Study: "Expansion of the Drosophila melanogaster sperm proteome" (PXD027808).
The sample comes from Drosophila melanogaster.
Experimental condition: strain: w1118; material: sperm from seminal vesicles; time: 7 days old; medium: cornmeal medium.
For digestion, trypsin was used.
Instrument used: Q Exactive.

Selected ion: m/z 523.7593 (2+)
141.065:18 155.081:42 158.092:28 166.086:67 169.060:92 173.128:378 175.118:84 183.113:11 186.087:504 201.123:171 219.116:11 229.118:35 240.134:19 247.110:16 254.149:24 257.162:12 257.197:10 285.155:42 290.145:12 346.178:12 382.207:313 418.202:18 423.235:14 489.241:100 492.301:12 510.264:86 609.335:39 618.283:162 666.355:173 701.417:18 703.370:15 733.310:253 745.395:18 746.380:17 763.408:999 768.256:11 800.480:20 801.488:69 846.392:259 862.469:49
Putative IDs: {"SLLDEAQDR": "confident, 99%"}
Modified residues: none
Chemical formula: C42H71N13O18
Error: +0.0 ppm
Explained intensity: 35%
Bond coverage: 7 of 8
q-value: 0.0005
Protein's organism: Drosophila melanogaster
Stretches of unproven order: S1-L2
Ion assignments:
141.065 18 none
155.081 42 none
158.092 28 y1-NH3
166.086 67 none
169.060 92 none
173.128 378 a2
175.118 84 y1
183.113 11 b2-H2O
186.087 504 none
201.123 171 b2
219.116 11 none
229.118 35 none
240.134 19 none
247.110 16 none
254.149 24 none
257.162 12 none
257.197 10 none
285.155 42 none
290.145 12 y2
346.178 12 none
382.207 313 none
418.202 18 y3
423.235 14 none
489.241 100 y4
492.301 12 none
510.264 86 none
609.335 39 none
618.283 162 y5
666.355 173 none
701.417 18 none
703.370 15 none
733.310 253 y6
745.395 18 none
746.380 17 none
763.408 999 none
768.256 11 none
800.480 20 none
801.488 69 none
846.392 259 y7
862.469 49 none
Further peaks fit a co-eluting peptide: ANVPGVSTFR (2+), giving b2 186.087, b3 285.155, b4 382.207, y3 423.235, y4 510.264, y5 609.335, y6 666.355, y7 763.408